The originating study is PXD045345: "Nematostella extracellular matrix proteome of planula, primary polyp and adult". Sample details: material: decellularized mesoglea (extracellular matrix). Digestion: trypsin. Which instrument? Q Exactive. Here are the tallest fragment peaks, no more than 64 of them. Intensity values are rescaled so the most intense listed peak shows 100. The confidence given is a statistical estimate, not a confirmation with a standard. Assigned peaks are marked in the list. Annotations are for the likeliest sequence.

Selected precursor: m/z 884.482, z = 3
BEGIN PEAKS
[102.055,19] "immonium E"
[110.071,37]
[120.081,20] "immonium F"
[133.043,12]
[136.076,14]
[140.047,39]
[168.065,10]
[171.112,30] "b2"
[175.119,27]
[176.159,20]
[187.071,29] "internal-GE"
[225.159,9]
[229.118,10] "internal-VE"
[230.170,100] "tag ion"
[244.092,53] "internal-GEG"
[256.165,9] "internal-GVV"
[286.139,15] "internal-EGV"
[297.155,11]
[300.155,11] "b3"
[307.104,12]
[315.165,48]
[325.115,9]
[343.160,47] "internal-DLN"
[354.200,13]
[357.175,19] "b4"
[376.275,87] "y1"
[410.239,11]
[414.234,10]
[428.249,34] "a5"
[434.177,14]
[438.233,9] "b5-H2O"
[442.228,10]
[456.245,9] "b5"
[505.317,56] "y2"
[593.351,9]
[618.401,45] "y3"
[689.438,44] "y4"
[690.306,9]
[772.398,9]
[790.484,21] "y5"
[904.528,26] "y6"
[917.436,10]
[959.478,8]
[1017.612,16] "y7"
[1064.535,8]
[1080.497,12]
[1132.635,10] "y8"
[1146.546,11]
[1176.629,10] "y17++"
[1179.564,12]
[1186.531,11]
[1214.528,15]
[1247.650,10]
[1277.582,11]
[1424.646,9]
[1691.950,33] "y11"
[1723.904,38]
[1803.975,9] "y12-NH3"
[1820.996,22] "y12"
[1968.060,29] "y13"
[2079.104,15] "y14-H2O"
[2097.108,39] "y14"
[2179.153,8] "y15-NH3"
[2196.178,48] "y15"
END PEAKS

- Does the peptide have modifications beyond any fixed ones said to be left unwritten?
  Yes, the peptide bears a TMT 6/10/11-plex tag on K11 and a TMT 6/10/11-plex tag on K20.

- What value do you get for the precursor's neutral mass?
  Evaluating 3 × (m/z − 1.00728) gives 2650.424 Da.

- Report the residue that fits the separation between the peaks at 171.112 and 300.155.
  The gap equals 129.043 and corresponds to glutamate (E), which has a residue mass of 129.043.

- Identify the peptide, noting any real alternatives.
  IGEGVVEFESK[TMT6plex]DDLNTAIEK[TMT6plex]
Match probability: 99%
Lower-ranked matches: none

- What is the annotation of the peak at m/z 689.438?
  The signal at m/z 689.438 corresponds to y4, namely the last 4 residues (AIEK), charge 1+.

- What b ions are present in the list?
  b2, b3, b4 and b5.

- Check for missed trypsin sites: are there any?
  Yes: after K11 (1 in all).